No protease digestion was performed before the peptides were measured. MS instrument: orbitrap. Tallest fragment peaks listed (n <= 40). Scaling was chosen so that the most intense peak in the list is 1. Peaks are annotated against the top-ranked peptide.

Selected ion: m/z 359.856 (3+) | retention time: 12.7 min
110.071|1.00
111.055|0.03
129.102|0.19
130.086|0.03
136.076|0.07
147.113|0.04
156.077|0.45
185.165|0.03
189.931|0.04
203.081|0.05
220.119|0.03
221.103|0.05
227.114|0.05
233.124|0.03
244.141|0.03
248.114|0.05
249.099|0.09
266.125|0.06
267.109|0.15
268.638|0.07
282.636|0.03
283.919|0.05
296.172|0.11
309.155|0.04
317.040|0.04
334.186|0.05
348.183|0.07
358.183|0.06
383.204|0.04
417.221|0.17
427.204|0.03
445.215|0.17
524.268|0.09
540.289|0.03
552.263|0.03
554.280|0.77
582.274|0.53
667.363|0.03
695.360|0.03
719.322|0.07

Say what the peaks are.
156.077 (y1 +H); 383.204 (y3 +VQ); 244.141 (b2 +SR); 358.183 (b3 +N); 445.215 (b4 +S); 582.274 (b5 +H); 695.360 (b6 +L); 348.183 (b6^2); 266.125 (y2-H2O); 267.109 (y2-NH3); 227.114 (b2-NH3); 427.204 (b4-H2O); 282.636 (b5-H2O^2); 417.221 (a4); 554.280 (a5); 667.363 (a6); 110.071 (immonium H)

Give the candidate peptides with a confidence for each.
1. SRNSHLVQH | 99%

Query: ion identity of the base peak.
Identity of m/z 110.071: immonium H - the immonium ion of histidine.

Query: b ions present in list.
b2, b3, b4, b5 and b6.